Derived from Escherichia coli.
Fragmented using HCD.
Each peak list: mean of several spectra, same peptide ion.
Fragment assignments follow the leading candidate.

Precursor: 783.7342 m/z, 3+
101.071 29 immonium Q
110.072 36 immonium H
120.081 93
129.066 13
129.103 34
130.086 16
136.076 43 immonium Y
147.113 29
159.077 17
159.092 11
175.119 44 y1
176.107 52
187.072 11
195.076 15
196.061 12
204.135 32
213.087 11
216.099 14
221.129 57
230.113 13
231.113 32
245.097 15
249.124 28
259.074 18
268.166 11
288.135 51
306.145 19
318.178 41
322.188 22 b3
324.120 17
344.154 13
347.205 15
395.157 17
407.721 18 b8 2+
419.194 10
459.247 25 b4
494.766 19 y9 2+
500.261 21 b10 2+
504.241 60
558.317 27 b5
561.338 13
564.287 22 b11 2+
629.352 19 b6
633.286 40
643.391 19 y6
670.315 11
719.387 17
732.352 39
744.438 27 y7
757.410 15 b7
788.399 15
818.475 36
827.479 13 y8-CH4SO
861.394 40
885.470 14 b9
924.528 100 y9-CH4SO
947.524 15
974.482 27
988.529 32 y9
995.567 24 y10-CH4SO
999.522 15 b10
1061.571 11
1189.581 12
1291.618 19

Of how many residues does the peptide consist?
A total of 22 residues.

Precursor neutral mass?
That works out to 2348.181 Da: (m/z − 1.00728) × 3.

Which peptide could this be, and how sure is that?
LAHHVAQGANQYAPM[Oxidation]TGVQALR [0.99]

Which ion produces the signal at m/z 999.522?
m/z 999.522 is due to b10, that is, the first 10 residues (LAHHVAQGAN), charge 1+.

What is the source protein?
Methionine aminotransferase (ybdL, P77806), residues 52 to 73.

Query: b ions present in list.
b3, b4, b5, b6, b7, b8, b9, b10 and b11.